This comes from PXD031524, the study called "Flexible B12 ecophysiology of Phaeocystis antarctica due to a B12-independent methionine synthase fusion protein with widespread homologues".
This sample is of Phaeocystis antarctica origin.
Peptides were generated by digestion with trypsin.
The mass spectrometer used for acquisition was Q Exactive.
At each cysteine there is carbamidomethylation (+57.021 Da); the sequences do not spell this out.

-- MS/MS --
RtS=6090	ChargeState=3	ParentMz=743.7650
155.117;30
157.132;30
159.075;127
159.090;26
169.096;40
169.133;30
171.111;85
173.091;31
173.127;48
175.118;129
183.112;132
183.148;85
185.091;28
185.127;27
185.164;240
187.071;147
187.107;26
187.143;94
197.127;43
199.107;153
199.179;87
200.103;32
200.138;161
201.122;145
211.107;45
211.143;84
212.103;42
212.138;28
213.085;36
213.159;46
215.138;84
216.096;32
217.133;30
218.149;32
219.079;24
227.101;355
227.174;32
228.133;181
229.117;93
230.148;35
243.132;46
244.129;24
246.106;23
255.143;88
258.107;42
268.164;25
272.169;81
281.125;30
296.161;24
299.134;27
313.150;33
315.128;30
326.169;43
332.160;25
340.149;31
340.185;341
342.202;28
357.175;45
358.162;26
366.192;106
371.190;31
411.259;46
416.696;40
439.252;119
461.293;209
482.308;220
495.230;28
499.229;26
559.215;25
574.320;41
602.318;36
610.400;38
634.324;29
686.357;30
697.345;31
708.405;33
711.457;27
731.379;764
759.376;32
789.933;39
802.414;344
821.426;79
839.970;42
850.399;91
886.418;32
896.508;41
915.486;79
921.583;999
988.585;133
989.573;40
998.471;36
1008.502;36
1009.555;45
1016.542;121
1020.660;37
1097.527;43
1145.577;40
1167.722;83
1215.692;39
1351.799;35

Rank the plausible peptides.
VLPELVYTM[+15.9949]FVPLTKPIPR
Confidence: confident, 99%
Other contenders: n/a

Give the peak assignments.
y1 175.118, a2 185.164, b2 213.159, y2-NH3 255.143, y2 272.169, int(LPE) 340.185, int(ELV) 342.202, a4 411.259, b4 439.252, y8²⁺ 461.293, y4 482.308, int(YTM[+15.9949]F) 559.215, int(PELVY) 602.318, y5 610.400, y12²⁺ 708.405, y6 711.457, y13²⁺ 789.933, y8 921.583, y9 1020.660, y10 1167.722, y12-CH4SO 1351.799

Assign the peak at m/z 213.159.
The peak at m/z 213.159 is assigned to b2, which represents the first 2 residues (VL), charge 1+.

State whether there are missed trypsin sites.
None.

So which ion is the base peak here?
It is y8 at m/z 921.583: the last 8 residues (PLTKPIPR), charge 1+.